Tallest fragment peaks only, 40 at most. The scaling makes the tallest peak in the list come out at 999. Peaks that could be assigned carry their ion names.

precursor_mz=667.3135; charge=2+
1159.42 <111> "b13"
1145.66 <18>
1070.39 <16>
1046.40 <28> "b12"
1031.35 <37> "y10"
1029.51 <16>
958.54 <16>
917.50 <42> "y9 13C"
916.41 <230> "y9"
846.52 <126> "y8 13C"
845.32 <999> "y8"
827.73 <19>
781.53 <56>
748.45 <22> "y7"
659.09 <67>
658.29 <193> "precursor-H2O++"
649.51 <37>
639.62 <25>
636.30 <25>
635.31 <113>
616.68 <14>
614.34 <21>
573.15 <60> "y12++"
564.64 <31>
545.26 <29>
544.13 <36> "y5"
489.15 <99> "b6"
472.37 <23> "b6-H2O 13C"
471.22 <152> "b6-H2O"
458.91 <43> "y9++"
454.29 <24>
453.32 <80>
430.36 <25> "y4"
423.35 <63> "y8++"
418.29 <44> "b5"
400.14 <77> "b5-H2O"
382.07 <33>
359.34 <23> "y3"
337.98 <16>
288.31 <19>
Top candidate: TSGGDAPGM(ox)NAAIR
Estimated confidence: 0.99
Not ruled out: none
Elemental formula: C52H88N18O21S
Mass error: +2.4 ppm
Bond coverage: 10 of 13
Protein match: ATP-dependent 6-phosphofructokinase (pfkA, A0A136WEC8)
Residues: 13-26
Observed mass: 1332.612 Da
Cleavage: one end was not made by the enzyme

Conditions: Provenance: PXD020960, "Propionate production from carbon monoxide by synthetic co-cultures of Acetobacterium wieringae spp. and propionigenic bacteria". The study's record names Acetobacterium wieringae and Anaerotignum neopropionicum DSM 3847. The sample: strain: Acetobacterium wieringae strain JM + Anaerotignum neopropionicum DSM 3847; material: cell pellet; treatment: carbon monoxide with 20 mM acetate; medium: basal medium with 1 mM formate, 0.1 g/L yeast extract, 20 mM acetate, CO/N2/CO2 (50:30:20) headspace; time: day 15; extract: SDS lysate, in-gel trypsin digest; fraction: gel slice 3. The peptides come from proteins digested with trypsin. Fragment spectra were generated by CID and measured on LTQ Orbitrap. The fragment scans are low resolution (about ±0.5 m/z).